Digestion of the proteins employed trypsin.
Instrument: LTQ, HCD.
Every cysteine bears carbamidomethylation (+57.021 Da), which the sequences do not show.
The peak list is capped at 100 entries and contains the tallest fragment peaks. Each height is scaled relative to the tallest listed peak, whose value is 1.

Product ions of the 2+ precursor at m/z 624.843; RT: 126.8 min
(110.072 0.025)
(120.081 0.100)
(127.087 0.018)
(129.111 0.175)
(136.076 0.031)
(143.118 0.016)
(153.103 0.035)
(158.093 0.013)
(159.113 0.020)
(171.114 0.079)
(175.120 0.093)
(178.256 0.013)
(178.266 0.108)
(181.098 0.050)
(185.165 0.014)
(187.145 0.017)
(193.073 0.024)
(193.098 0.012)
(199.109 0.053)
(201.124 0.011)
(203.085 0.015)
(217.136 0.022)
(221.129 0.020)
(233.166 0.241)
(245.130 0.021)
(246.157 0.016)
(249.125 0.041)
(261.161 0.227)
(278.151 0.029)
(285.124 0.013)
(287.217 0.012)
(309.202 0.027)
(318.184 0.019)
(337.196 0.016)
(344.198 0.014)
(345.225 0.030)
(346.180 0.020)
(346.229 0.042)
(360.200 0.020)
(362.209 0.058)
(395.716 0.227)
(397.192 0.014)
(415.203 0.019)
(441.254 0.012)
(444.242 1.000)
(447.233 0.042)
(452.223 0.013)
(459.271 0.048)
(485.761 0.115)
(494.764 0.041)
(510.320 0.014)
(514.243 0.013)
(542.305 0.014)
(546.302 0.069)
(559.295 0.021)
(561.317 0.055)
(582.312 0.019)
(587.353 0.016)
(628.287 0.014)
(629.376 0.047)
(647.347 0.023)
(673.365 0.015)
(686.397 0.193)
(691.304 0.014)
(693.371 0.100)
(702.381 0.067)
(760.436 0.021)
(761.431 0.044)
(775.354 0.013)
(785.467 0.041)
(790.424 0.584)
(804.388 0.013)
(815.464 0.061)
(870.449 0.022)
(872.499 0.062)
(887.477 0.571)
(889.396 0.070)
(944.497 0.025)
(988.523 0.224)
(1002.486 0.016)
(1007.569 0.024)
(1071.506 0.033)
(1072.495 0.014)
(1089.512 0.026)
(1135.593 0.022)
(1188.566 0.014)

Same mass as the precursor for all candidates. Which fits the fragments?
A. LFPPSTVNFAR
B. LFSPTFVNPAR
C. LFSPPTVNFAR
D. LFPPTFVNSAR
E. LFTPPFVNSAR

E
In terms of matched b and y ions, the counts are 7 for A, 8 for B, 7 for C, 9 for D and 14 for E.

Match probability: 99%
Identified fragments:
| m/z | ion |
|---|---|
| 175.120 | y1+ |
| 246.157 | y2+ |
| 447.233 | y4+ |
| 546.302 | y5+ |
| 693.371 | y6+ |
| 790.424 | y7+ |
| 395.716 | y7++ |
| 887.477 | y8+ |
| 444.242 | y8++ |
| 988.523 | y9+ |
| 494.764 | y9++ |
| 1135.593 | y10+ |
| 261.161 | b2+ |
| 362.209 | b3+ |
| 158.093 | y1-NH3+ |
| 870.449 | y8-NH3+ |
| 485.761 | y9-H2O++ |
| 559.295 | y10-H2O++ |
| 344.198 | b3-H2O+ |
| 441.254 | b4-H2O+ |
| 233.166 | a2+ |
| 171.114 | int TP-CO |
| 181.098 | int TP-H2O |
| 199.109 | int TP |
| 217.136 | int PF-CO |
| 221.129 | int FT-CO |
| 245.130 | int PF |
| 249.125 | int FT |
| 346.180 | int FTP |
| 120.081 | imm(F) |